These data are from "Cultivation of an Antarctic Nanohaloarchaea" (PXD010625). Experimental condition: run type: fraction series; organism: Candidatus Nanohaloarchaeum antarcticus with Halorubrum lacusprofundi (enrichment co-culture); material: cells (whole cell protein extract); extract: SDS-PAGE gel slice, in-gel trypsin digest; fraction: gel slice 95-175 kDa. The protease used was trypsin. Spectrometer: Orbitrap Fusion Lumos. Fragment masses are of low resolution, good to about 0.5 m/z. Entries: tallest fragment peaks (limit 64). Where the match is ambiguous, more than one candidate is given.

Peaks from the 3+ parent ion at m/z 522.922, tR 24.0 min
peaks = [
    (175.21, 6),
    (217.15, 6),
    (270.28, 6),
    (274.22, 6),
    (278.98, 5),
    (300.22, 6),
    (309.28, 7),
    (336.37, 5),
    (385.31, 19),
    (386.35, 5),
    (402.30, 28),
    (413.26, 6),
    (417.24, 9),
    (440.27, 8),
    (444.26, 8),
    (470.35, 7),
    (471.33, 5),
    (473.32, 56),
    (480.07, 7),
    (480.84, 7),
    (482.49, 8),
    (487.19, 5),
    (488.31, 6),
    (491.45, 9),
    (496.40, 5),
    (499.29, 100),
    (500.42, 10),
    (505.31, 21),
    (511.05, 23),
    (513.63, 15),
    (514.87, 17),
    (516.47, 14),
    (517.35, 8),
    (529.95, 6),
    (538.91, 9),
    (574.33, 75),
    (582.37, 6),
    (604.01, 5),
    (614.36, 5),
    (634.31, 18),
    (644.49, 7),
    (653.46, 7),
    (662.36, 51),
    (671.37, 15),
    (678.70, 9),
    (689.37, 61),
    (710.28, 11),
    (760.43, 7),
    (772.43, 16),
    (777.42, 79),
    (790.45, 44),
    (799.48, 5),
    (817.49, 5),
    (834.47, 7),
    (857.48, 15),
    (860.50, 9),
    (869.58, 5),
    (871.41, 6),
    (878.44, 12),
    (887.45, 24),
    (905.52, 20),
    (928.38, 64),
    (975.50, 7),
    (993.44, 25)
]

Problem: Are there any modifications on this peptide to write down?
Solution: None to report.

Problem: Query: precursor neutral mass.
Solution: Neutral mass: 1565.744 Da; formula: (m/z − 1.00728) × 3.

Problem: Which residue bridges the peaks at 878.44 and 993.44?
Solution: A gap of 115.00 fits aspartate (D), residue mass 115.03.

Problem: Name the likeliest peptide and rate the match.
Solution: RLDNYDTDTAQVR, probability 99%

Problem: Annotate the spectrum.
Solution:
- 175.21: y1
- 270.28: b2
- 274.22: y2
- 385.31: b3
- 386.35: b3 isotope
- 402.30: y3
- 444.26: y8-H2O 2+
- 473.32: y4
- 499.29: b4
- 500.42: b4 isotope
- 538.91: b9-H2O 2+
- 574.33: y5
- 662.36: b5
- 671.37: y6-H2O
- 689.37: y6
- 772.43: y7-H2O
- 777.42: b6
- 790.45: y7
- 878.44: b7
- 887.45: y8-H2O
- 905.52: y8
- 975.50: b8-H2O
- 993.44: b8

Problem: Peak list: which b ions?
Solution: b2, b3, b4, b5, b6, b7 and b8.